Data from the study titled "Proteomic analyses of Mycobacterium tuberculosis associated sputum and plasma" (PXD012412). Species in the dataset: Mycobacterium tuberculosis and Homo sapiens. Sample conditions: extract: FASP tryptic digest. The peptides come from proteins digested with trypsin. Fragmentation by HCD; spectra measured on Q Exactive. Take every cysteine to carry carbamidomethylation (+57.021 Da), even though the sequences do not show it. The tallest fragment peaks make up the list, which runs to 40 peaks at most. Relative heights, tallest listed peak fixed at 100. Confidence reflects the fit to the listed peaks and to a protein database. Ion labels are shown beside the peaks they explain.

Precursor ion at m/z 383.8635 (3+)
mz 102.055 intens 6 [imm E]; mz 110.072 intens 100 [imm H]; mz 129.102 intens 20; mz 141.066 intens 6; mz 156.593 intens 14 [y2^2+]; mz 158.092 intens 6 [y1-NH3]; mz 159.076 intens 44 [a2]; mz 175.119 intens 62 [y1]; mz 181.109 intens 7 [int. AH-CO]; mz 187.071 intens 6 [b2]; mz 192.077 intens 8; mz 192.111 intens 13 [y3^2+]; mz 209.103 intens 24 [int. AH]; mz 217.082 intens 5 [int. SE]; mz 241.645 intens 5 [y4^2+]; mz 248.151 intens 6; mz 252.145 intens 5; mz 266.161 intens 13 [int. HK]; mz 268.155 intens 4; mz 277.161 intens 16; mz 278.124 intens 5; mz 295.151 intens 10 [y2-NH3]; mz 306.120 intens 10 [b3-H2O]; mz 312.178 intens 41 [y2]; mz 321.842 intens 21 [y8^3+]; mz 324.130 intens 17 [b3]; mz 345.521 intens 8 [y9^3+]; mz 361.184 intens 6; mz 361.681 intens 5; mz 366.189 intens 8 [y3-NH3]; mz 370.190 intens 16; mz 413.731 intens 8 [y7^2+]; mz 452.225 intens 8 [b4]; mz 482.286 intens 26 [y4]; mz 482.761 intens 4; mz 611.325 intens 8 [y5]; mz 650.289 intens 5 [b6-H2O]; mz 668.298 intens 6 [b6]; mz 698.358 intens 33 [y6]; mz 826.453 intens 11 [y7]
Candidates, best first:
1. DAHKSEVAHR (99%)
Chemical formula: C47H76N18O16
Calculated monoisotopic mass: 1148.5687 Da
Error: +0.0 ppm
Protein match: Albumin (ALB, P02768)
Precursor neutral mass: 1148.569 Da
Order not shown by the fragments: none